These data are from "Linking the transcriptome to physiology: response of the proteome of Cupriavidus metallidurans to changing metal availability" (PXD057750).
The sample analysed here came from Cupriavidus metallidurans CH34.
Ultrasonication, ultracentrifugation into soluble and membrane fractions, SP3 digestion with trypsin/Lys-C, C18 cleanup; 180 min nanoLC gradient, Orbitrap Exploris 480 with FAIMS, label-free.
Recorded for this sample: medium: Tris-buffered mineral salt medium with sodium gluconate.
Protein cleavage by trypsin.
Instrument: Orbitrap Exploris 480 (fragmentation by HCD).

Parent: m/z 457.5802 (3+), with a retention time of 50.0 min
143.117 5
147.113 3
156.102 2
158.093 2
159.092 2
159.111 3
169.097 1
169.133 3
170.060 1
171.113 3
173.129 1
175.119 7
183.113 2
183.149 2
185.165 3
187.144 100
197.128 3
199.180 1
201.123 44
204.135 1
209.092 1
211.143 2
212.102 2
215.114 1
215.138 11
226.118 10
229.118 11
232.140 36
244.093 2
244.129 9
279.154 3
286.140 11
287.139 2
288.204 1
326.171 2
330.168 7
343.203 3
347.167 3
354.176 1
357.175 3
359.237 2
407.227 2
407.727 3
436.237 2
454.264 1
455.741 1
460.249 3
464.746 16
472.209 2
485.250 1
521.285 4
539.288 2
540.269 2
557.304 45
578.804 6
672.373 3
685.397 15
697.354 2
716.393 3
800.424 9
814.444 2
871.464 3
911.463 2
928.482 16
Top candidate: TIDIGADKPLDGR
Confidence: 0.99
Modifications: none; Elemental formula: C58H99N17O21; Calculated mass: 1369.7201 Da; Error: -1.0 ppm; Intensity explained: 86%; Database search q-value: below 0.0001; Protein: Phosphoenolpyruvate-protein phosphotransferase (ptsI, Q1LRU4); Residues: 346-358; Observed mass: 1369.719 Da; Residues whose order the peaks leave open: T1-I2
Matched peaks: 175.12: y1 | 232.14: y2 | 347.17: y3 | 460.25: y4 | 557.30: y5 | 279.15: y5(2+) | 685.40: y6 | 343.20: y6(2+) | 800.42: y7 | 871.46: y8 | 436.24: y8(2+) | 928.48: y9 | 464.75: y9(2+) | 521.29: y10(2+) | 578.80: y11(2+) | 215.14: b2 | 330.17: b3 | 158.09: y1-NH3 | 215.11: y2-NH3 | 539.29: y5-H2O | 911.46: y9-NH3 | 455.74: y9-H2O(2+) | 197.13: b2-H2O | 187.14: a2 | 143.12: int(IG-CO) | 171.11: int(IG) | 183.15: int(PL-CO) | 201.12: int(ID-CO) | 211.14: int(PL) | 229.12: int(ID) | 244.09: int(GAD) | 244.13: int(DK) | 286.14: int(DIG) | 326.17: int(PLD) | 357.18: int(DIGA) | 454.26: int(DKPL)